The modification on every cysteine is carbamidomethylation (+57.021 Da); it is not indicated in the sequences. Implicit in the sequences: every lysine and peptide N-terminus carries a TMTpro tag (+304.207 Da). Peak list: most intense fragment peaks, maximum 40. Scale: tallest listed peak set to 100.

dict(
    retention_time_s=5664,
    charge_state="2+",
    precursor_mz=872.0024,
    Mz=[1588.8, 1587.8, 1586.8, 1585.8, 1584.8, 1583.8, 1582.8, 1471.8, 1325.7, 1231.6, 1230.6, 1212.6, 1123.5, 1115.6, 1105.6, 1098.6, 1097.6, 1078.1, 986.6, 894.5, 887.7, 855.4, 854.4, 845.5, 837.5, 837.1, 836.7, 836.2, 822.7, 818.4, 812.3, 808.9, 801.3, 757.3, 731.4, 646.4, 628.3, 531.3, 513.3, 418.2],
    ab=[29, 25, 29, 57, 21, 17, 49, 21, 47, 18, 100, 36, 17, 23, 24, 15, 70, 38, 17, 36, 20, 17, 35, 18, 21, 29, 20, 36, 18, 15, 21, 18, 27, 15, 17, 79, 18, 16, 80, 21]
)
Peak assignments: y4 513.3; y6 757.3; y9 1097.6; y10 1212.6; y11 1325.7; b1 418.2; b2 531.3; b3 646.4; b6 986.6; b7 1115.6; b8 1230.6; b10 1471.8; y5 or b3-18 628.3; b8 iso1 1231.6
Proposed peptides:
- LLDQIVEDQLPR: near certain
Modifications: only the fixed ones | Monoisotopic mass: 1741.9899 Da | Precursor error: +0.2 ppm | Matched intensity: 46% | Bond coverage: 7 of 11 | Protein: Lysophospholipase L1-related esterase (KY5_7147, A0A291QL41) | Location: 72-83 | Protein's organism: Streptomyces formicae | Neutral mass: 1741.990 Da | Stretches of unproven order: Q4-V6, Q9-L10, P11-R12

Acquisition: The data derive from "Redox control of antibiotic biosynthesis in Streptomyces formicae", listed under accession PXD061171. The sample material stems from Streptomyces formicae. Proteins were cut into peptides with trypsin. Acquisition details: instrument Orbitrap Eclipse, fragmentation CID. MS2 resolution: low (0.5 m/z tolerance).